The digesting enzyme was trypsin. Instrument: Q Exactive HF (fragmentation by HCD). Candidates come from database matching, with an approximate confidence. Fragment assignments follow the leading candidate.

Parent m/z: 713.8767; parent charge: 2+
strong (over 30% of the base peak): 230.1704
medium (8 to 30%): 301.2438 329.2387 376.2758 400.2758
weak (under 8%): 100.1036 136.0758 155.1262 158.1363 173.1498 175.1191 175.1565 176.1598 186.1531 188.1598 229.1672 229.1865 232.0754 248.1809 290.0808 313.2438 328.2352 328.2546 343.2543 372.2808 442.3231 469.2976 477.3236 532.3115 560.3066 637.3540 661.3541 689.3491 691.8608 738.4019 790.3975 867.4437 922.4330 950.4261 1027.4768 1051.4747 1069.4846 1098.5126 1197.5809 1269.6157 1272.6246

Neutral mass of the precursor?
1425.739 Da, the result of (m/z minus 1.00728) times 2.

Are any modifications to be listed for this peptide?
Yes, the peptide is modified: a TMT 6/10/11-plex tag on the N-terminus, carbamidomethylation on C3, carbamidomethylation on C6 and a TMT 6/10/11-plex tag on K8.

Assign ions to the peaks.
y(1)+ = 376.2758 | y(2)+ = 477.3236 | y(3)+ = 637.3540 | y(4)+ = 738.4019 | y(5)+ = 867.4437 | y(6)+ = 1027.4768 | y(7)+ = 1098.5126 | b(1)+ = 329.2387 | b(2)+ = 400.2758 | b(3)+ = 560.3066 | b(4)+ = 689.3491 | b(5)+ = 790.3975 | b(6)+ = 950.4261 | b(7)+ = 1051.4747 | a(1)+ = 301.2438 | a(2)+ = 372.2808 | a(3)+ = 532.3115 | a(4)+ = 661.3541 | a(6)+ = 922.4330 | int AC(cam) = 232.0754 | int C(cam)E = 290.0808 | tag ion = 230.1704

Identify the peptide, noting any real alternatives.
(tmt)-VAC(cam)ETC(cam)TK(tmt)
Match probability: 0.99

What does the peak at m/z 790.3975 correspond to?
m/z 790.3975 corresponds to b(5)+, i.e. the first 5 residues (VACET), charge 1+.